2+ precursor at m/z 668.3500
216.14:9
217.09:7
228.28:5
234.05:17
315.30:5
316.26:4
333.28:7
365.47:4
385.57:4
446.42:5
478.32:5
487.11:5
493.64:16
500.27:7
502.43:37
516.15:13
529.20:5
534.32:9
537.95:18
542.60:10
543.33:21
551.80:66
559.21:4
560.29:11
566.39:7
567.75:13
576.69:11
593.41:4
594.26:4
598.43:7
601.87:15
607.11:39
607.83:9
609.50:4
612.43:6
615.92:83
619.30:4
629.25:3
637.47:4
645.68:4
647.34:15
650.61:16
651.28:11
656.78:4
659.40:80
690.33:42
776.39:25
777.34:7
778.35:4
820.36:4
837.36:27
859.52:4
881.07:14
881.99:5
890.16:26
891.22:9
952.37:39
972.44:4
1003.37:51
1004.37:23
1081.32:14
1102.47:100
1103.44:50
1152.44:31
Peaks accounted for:
| m/z | ion |
|---|---|
| 1102.47 | b9 |
| 615.92 | b10++ |
| 659.40 | precursor-H2O++ |
| 551.80 | b9++ |
| 1003.37 | b8 |
| 1103.44 | b9 iso1 |
| 502.43 | b8++ |
| 890.16 | b7 |
| 776.39 | b6 |
| 1004.37 | b8 iso1 |
| 234.05 | y2 |
| 516.15 | b4 |
| 560.29 | y5 |
| 216.14 | y2-H2O |
| 891.22 | b7 iso1 |
| 777.34 | b6 iso1 |
| 333.28 | y3 |
| 820.36 | y7 |
Interpretation: TREEFLNLVQS
Posterior probability: 99%
Mods: none
Calculated mass: 1334.6830 Da
Share of listed intensity explained: 55%
Backbone bonds with an ion: 6 of 10
Precursor neutral mass: 1334.685 Da
Stretches of unproven order: T1-E4, F5-L6

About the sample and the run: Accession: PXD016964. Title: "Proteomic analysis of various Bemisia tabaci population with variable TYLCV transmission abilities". The analysed material came from Bemisia tabaci. Sample details: material: whole adult insects; medium: cotton seedlings. The protein sample was treated with trypsin for digestion. MS instrument: LTQ Orbitrap Velos. Expect fragment mass errors of up to 0.5 m/z.